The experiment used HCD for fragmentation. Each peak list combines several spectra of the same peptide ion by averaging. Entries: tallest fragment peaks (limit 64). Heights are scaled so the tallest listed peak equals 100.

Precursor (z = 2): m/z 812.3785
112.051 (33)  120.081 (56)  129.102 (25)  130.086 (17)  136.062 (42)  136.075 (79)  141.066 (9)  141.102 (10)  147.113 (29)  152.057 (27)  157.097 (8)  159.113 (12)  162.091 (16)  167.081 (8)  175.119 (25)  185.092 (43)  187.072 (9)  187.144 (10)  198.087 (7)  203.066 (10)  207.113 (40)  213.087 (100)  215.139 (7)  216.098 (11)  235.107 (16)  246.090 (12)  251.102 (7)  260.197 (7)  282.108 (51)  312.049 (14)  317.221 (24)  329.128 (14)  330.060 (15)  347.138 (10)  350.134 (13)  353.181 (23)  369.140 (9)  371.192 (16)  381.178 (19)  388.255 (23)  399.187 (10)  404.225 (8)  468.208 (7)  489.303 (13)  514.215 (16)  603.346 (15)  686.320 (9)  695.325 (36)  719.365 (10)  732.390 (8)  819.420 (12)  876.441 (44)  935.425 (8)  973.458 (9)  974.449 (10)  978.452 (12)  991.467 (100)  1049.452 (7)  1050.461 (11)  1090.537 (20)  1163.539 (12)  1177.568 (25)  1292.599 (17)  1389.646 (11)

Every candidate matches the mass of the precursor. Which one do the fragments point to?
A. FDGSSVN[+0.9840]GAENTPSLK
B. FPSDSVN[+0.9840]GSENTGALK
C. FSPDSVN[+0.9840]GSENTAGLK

Result: C, FSPDSVN[+0.9840]GSENTAGLK. Matched b and y fragment ions: 2 for A, 12 for B and 16 for C.

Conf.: 0.99
Peak annotations: 213.09 int PD | 991.47 y10 | 120.08 immonium F | 876.44 y9 | 185.09 int SP | 207.11 a2 | 695.33 y14 2+ | 147.11 y1 | 1177.57 y12 | 129.10 y1-H2O | 317.22 y3 | 388.26 y4 | 1090.54 y11 | 130.09 y1-NH3 | 1292.60 y13 | 235.11 b2 | 514.22 int PDSVN[+0.9840] | 603.35 y6 | 489.30 y5 | 819.42 y8 | 216.10 int NT | 1389.65 y14 | 974.45 y10-NH3 | 203.07 int DS | 399.19 int PDSV | 973.46 y10-H2O | 686.32 y14-H2O 2+ | 732.39 y7 | 167.08 int SP-H2O | 157.10 int SP-CO | 260.20 y2 | 198.09 int NT-H2O